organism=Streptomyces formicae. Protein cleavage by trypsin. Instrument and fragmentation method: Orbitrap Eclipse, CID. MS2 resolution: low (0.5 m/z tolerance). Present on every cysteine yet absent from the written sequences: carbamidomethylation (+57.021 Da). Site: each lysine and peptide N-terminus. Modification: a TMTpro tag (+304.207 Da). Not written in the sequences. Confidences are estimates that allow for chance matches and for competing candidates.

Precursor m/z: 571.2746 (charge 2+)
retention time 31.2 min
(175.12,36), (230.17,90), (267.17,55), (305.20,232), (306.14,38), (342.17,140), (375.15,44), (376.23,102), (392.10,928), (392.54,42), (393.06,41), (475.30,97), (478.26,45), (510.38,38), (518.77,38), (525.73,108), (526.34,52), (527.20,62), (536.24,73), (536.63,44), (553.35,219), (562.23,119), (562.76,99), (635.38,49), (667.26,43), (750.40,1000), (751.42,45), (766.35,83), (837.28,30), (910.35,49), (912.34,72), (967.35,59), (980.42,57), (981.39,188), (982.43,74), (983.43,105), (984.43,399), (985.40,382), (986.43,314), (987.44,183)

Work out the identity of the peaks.
175.12 y1+ +R; 392.10 y3+ +CG; 667.26 y5+ +CD; 766.35 y6+ +V; 376.23 b1+ +A; 475.30 b2+ +V; 635.38 b3+ +C; 750.40 b4+ +D; 910.35 b5+ +C; 967.35 b6+ +G; 375.15 y3-NH3+; 562.23 precursor-H2O++; 751.42 b4+ isotope

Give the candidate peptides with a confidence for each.
AVCDCGR [0.99]